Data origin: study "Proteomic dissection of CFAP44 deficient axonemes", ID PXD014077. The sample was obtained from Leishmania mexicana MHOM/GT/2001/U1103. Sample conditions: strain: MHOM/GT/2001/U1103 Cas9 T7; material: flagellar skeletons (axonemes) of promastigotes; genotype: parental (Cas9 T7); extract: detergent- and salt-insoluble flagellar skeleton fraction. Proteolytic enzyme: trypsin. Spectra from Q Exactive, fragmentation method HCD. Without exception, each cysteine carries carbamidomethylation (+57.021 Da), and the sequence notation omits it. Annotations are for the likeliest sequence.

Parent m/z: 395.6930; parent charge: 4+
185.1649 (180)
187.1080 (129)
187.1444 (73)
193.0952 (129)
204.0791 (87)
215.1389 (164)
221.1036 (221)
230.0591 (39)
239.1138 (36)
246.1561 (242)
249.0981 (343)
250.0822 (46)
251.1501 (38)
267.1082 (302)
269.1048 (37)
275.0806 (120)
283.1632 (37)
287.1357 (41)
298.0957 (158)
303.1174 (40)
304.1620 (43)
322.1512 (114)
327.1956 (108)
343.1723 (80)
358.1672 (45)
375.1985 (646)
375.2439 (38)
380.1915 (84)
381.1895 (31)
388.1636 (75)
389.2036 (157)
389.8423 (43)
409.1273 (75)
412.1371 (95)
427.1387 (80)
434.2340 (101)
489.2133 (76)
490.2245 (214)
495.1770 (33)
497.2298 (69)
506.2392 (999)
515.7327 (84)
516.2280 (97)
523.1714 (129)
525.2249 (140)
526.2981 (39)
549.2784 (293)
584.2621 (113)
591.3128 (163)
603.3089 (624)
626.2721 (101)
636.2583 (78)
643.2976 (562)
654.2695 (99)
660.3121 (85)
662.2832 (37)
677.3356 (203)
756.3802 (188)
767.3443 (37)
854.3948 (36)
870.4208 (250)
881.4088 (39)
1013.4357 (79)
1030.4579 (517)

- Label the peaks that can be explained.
  506.2392 = y4 | 375.1985 = y3 | 643.2976 = y5 | 1030.4579 = y8 | 249.0981 = int(EH-H2O) | 267.1082 = int(EH) | 870.4208 = y7 | 756.3802 = y6 | 298.0957 = int(HC) | 525.2249 = int(HCNL) | 275.0806 = int(CN) | 322.1512 = y5^2 | 584.2621 = y9^2 | 626.2721 = y5-NH3 | 412.1371 = int(HCN) | 515.7327 = y8^2 | 380.1915 = int(IEH) | 427.1387 = int(EHC) | 1013.4357 = y8-NH3 | 489.2133 = y4-NH3 | 388.1636 = int(CNL) | 409.1273 = int(EHC-H2O) | 358.1672 = y3-NH3 | 304.1620 = y2 | 389.8423 = y9^3 | 287.1357 = y2-NH3 | 251.1501 = int(LH) | 269.1048 = int(HM) | 239.1138 = int(EH-CO)

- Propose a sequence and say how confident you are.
  1. AVIEHCNLHMAER (confidence 0.99)

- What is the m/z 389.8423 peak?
  Assignment for m/z 389.8423: y9^3, i.e. the last 9 residues (HCNLHMAER), charge 3+.

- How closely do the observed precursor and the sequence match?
  Computed m/z 395.6922, giving +2.1 ppm error.

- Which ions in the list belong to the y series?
  y2, y3, y4, y5, y6, y7, y8 and y9.

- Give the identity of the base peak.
  Assignment for m/z 506.2392: y4, i.e. the last 4 residues (MAER), charge 1+.